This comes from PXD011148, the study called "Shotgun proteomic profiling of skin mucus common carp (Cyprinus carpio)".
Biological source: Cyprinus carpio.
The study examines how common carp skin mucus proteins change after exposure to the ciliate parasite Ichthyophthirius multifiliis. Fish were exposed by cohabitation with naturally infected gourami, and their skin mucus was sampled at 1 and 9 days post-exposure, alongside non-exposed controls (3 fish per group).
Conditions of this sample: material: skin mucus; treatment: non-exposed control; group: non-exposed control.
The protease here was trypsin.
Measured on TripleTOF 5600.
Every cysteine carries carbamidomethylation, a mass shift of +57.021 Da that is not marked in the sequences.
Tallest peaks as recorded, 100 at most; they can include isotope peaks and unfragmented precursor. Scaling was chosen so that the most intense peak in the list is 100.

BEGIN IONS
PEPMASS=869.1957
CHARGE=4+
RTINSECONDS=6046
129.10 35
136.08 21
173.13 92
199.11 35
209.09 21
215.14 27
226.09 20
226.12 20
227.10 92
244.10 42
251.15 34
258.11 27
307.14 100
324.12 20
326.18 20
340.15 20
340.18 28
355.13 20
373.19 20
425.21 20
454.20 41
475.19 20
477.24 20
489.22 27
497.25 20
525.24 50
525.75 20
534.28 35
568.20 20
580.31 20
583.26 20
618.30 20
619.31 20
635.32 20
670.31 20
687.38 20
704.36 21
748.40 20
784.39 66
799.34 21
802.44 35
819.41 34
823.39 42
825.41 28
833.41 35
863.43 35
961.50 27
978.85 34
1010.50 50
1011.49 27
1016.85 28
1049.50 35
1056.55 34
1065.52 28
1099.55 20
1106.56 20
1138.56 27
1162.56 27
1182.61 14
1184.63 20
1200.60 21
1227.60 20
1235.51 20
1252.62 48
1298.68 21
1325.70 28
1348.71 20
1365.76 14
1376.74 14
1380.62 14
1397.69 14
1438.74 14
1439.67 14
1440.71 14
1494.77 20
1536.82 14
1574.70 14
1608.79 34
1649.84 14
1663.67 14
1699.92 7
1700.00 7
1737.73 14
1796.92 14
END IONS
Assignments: {"307.14": "y2", "534.28": "y4", "635.32": "y5", "748.40": "y6", "863.43": "y7", "1010.50": "y8", "1252.62": "y10", "1494.77": "y12", "1608.79": "y13", "1056.55": "y17(2+)", "978.85": "y24(3+)", "618.30": "y5-17", "1348.71": "y11-17", "173.13": "a2", "670.31": "int(PEINES)", "136.08": "imm(Y)"}
Match: SIPEINESLEHLYLQVNEINKFDLTNICK
Reliability: 90%
Other candidates: nothing close
Modified residues: only the fixed ones
Chemical formula: C154H245N39O50S
Monoisotopic mass: 3472.7548 Da
Cleavages seen: 11 of 28
Observed mass: 3472.754 Da
Stretches of unproven order: S1-I5, N6-L12, Y13-V16, E18-I19, N20-K21, N26-I27, C28-K29